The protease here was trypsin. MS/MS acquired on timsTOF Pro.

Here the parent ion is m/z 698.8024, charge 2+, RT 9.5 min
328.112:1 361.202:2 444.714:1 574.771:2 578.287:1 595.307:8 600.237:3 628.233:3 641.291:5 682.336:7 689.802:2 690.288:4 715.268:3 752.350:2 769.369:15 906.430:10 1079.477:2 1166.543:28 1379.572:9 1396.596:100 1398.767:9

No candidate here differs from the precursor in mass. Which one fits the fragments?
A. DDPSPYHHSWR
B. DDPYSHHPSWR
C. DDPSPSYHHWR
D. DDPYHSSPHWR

Select D (DDPYHSSPHWR). Counting the matched b and y ions gives 4 for A, 7 for B, 4 for C and 9 for D.

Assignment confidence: 99%
Peak assignments:
328.112	b3
444.714	y7-H2O^2
574.771	y9-H2O^2
578.287	y4-NH3
595.307	y4
600.237	a5
628.233	b5
641.291	y10^2
682.336	y5
689.802	parent-H2O^2
690.288	parent-NH3^2
715.268	b6
752.350	y6-NH3
769.369	y6
906.430	y7
1166.543	y9
1396.596	parent